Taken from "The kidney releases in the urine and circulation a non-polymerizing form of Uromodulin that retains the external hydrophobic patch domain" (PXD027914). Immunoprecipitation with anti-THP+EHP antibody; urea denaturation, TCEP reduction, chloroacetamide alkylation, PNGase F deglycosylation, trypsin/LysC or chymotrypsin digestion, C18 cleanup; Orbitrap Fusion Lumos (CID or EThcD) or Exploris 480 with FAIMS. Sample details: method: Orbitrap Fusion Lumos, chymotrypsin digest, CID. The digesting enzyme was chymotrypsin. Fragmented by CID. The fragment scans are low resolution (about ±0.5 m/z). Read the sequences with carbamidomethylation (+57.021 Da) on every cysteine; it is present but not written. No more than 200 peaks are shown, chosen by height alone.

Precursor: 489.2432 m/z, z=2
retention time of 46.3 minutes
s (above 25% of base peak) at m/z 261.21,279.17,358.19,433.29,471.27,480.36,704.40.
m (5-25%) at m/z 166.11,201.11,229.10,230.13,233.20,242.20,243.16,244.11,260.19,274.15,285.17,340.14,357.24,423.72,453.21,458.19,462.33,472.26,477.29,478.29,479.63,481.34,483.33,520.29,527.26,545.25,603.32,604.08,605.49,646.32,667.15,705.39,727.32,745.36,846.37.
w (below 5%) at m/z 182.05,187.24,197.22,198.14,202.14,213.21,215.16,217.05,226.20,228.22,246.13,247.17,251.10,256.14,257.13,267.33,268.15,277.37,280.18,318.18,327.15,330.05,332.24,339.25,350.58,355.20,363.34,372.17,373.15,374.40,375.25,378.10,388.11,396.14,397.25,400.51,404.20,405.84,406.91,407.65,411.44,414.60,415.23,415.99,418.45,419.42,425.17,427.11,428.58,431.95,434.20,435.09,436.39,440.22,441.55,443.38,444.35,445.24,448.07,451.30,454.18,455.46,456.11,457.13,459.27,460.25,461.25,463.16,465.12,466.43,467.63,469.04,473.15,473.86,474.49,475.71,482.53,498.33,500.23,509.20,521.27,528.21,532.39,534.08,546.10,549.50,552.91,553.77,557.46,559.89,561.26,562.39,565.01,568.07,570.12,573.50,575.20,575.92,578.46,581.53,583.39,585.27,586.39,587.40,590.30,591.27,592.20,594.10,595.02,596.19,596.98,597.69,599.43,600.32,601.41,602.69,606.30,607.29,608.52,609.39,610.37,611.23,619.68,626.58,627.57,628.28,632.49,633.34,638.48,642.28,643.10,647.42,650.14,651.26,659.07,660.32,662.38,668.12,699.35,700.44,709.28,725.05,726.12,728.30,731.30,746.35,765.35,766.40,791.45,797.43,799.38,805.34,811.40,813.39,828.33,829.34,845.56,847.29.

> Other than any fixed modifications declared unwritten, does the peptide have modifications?
No modification to report.

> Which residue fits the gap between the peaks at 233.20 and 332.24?
Subtraction gives 99.04, which matches the residue mass of valine (V) (99.07).

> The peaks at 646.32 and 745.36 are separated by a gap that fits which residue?
The distance between the peaks is 99.04, which fits the residue mass of valine (V), 99.07.

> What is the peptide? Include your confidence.
GDTPSSTVTL, 99%

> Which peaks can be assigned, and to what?
y2-H2O at 215.16 | y2 at 233.20 | b3 at 274.15 | y3 at 332.24 | y4-H2O at 415.23 | y4 at 433.29 | y4 isotope at 434.20 | b5-H2O at 440.22 | b5 at 458.19 | b5 isotope at 459.27 | prec-H2O++ at 480.36 | y5 at 520.29 | y5 isotope at 521.27 | b6-H2O at 527.26 | b6-H2O isotope at 528.21 | b6 at 545.25 | b6 isotope at 546.10 | b7-H2O at 628.28 | b7 at 646.32 | b7 isotope at 647.42 | y7 at 704.40 | y7 isotope at 705.39 | b8-H2O at 727.32 | b8-H2O isotope at 728.30 | b8 at 745.36 | b8 isotope at 746.35 | b9 at 846.37 | b9 isotope at 847.29

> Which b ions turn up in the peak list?
b3, b5, b6, b7, b8 and b9.

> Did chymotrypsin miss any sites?
None were missed.